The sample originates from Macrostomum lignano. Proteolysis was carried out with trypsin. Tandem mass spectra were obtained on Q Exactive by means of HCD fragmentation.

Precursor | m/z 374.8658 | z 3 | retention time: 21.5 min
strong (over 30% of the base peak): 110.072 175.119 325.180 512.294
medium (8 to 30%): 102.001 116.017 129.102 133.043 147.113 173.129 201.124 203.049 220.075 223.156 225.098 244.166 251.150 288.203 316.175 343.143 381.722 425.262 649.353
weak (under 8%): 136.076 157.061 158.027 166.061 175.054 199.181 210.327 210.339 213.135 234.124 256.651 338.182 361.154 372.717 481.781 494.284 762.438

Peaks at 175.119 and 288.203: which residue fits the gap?
The gap comes to 113.084. The residue that fits is leucine or isoleucine (L/I), residue mass 113.084.

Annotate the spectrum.
175.119 is y1 +R, 288.203 is y2 +I, 425.262 is y3 +H, 213.135 is y3^2, 512.294 is y4 +S, 256.651 is y4^2, 649.353 is y5 +H, 325.180 is y5^2, 762.438 is y6 +L, 381.722 is y6^2, 481.781 is y8^2 +SL, 361.154 is b3 +C[+57.0215]SL, 494.284 is y4-H2O, 316.175 is y5-H2O^2, 372.717 is y6-H2O^2, 343.143 is b3-H2O, 133.043 is a1, 220.075 is a2, 173.129 is int(SL-CO), 201.124 is int(SL), 223.156 is int(LH-CO), 225.098 is int(HS), 251.150 is int(LH), 338.182 is int(LHS), 110.072 is H immonium

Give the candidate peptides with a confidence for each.
C[+57.0215]SLLHSHIR
Match probability: 99%
Close rivals: nothing close